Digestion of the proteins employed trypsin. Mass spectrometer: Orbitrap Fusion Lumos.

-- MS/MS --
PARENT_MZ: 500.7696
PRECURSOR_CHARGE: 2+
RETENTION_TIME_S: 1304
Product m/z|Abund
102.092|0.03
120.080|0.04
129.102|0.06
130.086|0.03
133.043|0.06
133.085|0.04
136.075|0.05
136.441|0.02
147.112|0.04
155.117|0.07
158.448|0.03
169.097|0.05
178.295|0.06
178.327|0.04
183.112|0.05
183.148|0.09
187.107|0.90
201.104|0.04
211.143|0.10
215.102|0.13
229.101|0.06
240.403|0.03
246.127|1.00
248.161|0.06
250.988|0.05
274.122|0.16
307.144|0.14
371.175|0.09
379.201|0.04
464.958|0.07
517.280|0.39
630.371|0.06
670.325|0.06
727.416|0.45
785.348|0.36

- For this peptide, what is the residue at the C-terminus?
  Lysine (K)

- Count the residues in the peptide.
  Residue count: 8.

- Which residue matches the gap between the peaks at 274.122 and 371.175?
  That is a gap of 97.053, so it matches proline (P) (residue mass 97.053).

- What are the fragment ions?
  147.112  y1
307.144  y2
517.280  y4
727.416  y6
274.122  b2
371.175  b3
129.102  y1-H2O
130.086  y1-NH3
133.043  a1
246.127  a2
183.148  int. LP-CO
211.143  int. LP

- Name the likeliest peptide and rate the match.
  {"C[+57.0215]LPLPIC[+57.0215]K": "99%"}

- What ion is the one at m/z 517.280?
  That peak, m/z 517.280, is y4: the last 4 residues (PICK), charge 1+.

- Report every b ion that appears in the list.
  b2 and b3.

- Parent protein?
  Nuclear pore complex protein Nup153 (ranbp2.L, A0A8J1MB46), residues 513 to 520.

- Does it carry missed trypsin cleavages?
  No, none.